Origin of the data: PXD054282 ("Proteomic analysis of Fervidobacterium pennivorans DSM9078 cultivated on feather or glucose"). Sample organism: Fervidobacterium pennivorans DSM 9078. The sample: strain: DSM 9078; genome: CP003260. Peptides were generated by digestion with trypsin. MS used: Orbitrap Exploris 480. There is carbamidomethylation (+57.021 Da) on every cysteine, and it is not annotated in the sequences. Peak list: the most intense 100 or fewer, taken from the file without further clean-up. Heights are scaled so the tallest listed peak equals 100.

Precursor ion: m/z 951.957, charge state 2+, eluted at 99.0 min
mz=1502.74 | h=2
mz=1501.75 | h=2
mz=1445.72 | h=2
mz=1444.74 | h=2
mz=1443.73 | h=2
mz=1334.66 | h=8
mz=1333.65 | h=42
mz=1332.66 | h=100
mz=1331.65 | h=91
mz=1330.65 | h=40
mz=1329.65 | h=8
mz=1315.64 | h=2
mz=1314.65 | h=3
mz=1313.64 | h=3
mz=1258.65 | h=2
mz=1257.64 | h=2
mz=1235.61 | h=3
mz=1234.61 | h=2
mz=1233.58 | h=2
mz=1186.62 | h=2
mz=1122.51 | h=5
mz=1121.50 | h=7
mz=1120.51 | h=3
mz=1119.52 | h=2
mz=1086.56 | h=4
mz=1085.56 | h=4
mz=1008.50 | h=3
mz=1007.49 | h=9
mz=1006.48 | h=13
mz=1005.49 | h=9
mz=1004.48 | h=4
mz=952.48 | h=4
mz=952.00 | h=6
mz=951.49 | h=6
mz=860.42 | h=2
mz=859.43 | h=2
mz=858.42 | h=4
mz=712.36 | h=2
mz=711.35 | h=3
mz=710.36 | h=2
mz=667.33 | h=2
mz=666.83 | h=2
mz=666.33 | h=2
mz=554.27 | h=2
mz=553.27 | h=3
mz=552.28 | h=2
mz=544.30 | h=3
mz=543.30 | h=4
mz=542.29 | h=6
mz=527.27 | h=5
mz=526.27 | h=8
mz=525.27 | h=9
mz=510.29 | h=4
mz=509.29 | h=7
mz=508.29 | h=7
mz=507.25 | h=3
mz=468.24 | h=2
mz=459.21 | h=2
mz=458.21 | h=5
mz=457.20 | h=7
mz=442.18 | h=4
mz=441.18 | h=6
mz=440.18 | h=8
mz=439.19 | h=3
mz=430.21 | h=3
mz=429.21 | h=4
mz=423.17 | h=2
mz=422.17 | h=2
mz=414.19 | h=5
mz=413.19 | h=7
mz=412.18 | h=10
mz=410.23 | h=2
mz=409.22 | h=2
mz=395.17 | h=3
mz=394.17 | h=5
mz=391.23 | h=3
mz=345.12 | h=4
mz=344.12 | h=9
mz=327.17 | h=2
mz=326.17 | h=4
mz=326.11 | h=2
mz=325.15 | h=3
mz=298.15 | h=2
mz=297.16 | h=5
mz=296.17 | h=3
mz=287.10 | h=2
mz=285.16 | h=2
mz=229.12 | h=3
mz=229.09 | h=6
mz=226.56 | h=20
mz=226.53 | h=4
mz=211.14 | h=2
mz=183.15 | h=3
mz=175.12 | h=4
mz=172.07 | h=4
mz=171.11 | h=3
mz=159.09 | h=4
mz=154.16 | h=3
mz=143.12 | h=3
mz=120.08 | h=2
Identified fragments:
  391.23 y3
  1085.56 y9
  1186.62 y10
  1257.64 y11
  1443.73 y12
  120.08 imm F
  159.09 imm W
  1086.56 y9 13C
  1258.65 y11 13C
  1444.74 y12 13C
Peptide: WDGTWATPFYSSLPFK
Chance of being right: 90%
Close rivals: none in contention
Formula: C94H123N19O24; Matched intensity: 4%; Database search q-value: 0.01; Precursor neutral mass: 1901.899 Da